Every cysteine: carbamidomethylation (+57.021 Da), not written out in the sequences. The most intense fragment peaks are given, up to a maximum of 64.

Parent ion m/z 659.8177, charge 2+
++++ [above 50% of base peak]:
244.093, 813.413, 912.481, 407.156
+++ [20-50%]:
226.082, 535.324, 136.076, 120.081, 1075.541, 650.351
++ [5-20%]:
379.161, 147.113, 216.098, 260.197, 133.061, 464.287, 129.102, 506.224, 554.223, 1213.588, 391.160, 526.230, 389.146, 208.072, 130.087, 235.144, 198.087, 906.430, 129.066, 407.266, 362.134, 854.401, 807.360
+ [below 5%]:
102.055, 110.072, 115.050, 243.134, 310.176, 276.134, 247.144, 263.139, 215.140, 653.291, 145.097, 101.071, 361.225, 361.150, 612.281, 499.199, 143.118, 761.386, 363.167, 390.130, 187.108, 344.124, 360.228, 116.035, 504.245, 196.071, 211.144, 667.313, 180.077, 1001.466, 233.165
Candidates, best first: {"(+27.99)-SQYVYDAGFIK": "moderate", "S(+27.99)QYVYDAGFIK": "very weak"}
Protein match: SusC-like TonB-dependent receptor (Fjoh_0403, A5FMY7)
Location: 997-1007
Species: Flavobacterium johnsoniae
Neutral mass: 1317.621 Da
Annotated peaks, assuming the first:
* 101.071 = imm Q
* 116.035 = b1+
* 120.081 = imm F
* 129.066 = internal AG
* 129.102 = y1-H2O+
* 130.087 = y1-NH3+
* 136.076 = imm Y
* 147.113 = y1+
* 216.098 = a2+
* 226.082 = b2-H2O+
* 235.144 = internal YV-CO
* 244.093 = b2+
* 260.197 = y2+
* 263.139 = internal YV
* 276.134 = internal AGF
* 379.161 = a3+
* 389.146 = b3-H2O+
* 390.130 = b3-NH3+
* 391.160 = internal DAGF
* 407.156 = b3+
* 407.266 = y3+
* 464.287 = y4+
* 506.224 = b4+
* 535.324 = y5+
* 650.351 = y6+
* 813.413 = y7+
* 912.481 = y8+
* 1075.541 = y9+

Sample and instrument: Taxon: Flavobacterium johnsoniae. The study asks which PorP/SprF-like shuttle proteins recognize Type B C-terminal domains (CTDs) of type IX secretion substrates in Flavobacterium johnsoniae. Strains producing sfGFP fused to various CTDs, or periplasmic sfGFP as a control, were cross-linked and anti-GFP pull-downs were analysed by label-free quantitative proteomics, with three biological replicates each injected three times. Conditions of this sample: strain: CJ1827 (streptomycin-resistant derivative of ATCC 17061); material: cell lysate; medium: Casitone Yeast Extract (CYE); extract: anti-GFP co-immunoprecipitation after DSSO cross-linking. The peptides come from proteins digested with trypsin. Instrument: Q Exactive Plus. Fragment peaks have been charge-reduced to 1+ wherever their charge could be determined.